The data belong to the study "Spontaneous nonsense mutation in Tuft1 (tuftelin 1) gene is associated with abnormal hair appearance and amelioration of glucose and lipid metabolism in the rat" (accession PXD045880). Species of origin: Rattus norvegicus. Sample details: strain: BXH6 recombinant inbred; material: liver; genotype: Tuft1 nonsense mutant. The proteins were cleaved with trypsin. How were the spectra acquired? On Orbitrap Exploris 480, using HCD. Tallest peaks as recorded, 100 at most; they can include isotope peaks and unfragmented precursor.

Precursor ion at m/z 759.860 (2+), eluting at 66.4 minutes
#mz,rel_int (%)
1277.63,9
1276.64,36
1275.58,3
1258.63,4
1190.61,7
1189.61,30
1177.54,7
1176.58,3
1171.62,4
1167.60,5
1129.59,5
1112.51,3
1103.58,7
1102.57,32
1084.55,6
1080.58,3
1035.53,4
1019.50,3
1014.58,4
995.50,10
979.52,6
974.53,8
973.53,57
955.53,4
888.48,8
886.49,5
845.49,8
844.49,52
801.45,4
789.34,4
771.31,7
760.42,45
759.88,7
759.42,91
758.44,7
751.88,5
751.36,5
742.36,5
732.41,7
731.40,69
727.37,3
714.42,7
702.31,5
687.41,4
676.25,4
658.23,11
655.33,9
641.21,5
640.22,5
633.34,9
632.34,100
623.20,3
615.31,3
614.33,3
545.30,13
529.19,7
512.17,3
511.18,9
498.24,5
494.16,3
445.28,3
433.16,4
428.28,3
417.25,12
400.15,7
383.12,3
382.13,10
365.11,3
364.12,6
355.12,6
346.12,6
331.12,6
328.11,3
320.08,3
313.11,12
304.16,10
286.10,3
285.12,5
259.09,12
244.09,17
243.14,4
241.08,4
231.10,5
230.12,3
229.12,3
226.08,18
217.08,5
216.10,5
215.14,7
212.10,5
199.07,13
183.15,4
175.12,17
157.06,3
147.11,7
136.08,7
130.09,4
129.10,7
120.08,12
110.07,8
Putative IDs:
#1 EEMDGAQAELNALK, probability 90%
Mods: none; Molecular formula: C62H103N17O25S; Cleavages seen: 7 of 13; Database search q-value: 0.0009; Source protein: Tumor susceptibility gene 101 protein (Tsg101, Q6IRE4); Position in protein: 245-258; Taxon: Rattus norvegicus; Measured neutral mass: 1517.705 Da; Residues whose order the peaks leave open: G5-A6, Q7-A8, E9-L10, N11-L13
Ions assigned: 259.09 -> b2, 147.11 -> y1, 129.10 -> y1-18, 886.49 -> y8, 1129.59 -> y11, 751.36 -> precursor-17^2, 231.10 -> a2, 1014.58 -> y10, 241.08 -> b2-18, 130.09 -> y1-17, 687.41 -> y6, 445.28 -> y4